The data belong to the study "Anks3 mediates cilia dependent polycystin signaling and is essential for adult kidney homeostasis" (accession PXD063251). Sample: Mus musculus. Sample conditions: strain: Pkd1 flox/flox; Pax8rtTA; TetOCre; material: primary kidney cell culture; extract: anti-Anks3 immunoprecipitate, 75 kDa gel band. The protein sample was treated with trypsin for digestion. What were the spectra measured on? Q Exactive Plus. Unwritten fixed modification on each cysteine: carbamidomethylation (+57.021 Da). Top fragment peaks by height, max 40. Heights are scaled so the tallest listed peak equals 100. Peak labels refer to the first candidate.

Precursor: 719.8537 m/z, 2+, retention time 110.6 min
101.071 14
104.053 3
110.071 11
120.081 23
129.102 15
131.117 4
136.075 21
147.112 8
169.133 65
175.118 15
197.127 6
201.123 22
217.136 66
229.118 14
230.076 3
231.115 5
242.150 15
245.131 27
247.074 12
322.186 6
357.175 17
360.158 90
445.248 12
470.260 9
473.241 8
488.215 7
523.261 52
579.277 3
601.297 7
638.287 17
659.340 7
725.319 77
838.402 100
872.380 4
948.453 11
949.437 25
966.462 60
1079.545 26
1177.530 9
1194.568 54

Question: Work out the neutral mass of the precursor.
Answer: (m/z − 1.00728) × 2 = 1437.693 Da.

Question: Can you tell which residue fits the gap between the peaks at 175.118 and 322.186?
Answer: The spacing of 147.068 matches phenylalanine (F), whose residue mass is 147.068.

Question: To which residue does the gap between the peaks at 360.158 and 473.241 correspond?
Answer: The spacing of 113.083 matches leucine or isoleucine (L/I), whose residue mass is 113.084.

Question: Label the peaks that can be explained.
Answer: Imm-Q at 101.071, Imm-M at 104.053, Imm-F at 120.081, y1 at 175.118, internal-LS at 201.123, a2 at 217.136, internal-DL at 229.118, internal-LQ at 242.150, b2 at 245.131, internal-MD at 247.074, y2 at 322.186, internal-DLQ at 357.175, b3 at 360.158, a4 at 445.248, internal-DLQL at 470.260, b4 at 473.241, internal-MDLQ at 488.215, y4 at 523.261, b5 at 601.297, y5 at 638.287, y6 at 725.319, y7 at 838.402, y8-H2O at 948.453, y8-NH3 at 949.437, y8 at 966.462, y9 at 1079.545, y10 at 1194.568

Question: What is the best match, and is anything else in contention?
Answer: LMDLQLSDSNFR
Estimated confidence: 0.99
Lower-ranked matches: none

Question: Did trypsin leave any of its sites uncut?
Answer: None were missed.

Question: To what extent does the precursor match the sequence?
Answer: From the calculated m/z, 719.8534, an error of +0.4 ppm follows.

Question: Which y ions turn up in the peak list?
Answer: y1, y2, y4, y5, y6, y7, y8, y9 and y10.

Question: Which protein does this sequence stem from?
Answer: THO complex subunit 1 (Thoc1, Q8R3N6), residues 307 to 318.